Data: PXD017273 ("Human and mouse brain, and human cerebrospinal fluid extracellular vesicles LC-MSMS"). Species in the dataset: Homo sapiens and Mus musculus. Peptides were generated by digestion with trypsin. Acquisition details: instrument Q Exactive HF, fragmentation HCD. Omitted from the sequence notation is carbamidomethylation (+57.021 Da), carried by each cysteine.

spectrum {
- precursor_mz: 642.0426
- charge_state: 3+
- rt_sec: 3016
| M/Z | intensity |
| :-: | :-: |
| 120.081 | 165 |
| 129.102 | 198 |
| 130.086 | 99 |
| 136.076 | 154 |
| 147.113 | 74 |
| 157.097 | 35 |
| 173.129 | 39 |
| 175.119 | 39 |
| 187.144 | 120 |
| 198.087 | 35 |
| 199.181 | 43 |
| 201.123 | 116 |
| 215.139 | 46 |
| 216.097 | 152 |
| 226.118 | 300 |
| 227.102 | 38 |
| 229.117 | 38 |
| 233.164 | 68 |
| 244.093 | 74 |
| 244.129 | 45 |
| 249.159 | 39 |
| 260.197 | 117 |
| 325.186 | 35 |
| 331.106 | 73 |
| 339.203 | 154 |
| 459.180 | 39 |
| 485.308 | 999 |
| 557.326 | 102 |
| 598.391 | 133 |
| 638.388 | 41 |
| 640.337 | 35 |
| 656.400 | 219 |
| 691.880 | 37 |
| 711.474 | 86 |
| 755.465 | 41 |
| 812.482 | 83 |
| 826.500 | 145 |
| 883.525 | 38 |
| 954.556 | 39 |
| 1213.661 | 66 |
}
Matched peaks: {"y1": 147.113, "y2": 260.197, "y4": 485.308, "y5": 598.391, "y6": 711.474, "y7": 826.500, "y8": 954.556, "b2": 244.129, "b5": 557.326, "b6": 656.400, "b7": 755.465, "b8": 812.482, "b9": 883.525, "y1-H2O": 129.102, "y1-NH3": 130.086, "b2-H2O": 226.118, "b2-NH3": 227.102, "b3-H2O": 325.186, "b6-H2O": 638.388, "int(VG)": 157.097, "int(VT-CO)": 173.129, "int(TL-CO)": 187.144, "int(SQ-H2O)": 198.087, "int(VT)": 201.123, "int(TL)": 215.139, "int(SQ)": 216.097, "int(DI)": 229.117, "int(QD)": 244.093, "int(IPQ)": 339.203}
Leading candidate: DKVTLVVGASQDIIPQLK - confident, 99%
Modified residues: none
Molecular formula: C86H150N22O27
Matched intensity: 83%
Bond coverage: 13 of 17
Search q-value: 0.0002
Source protein: Catechol O-methyltransferase (COMT, P21964)
Species: Homo sapiens
Observed mass: 1923.106 Da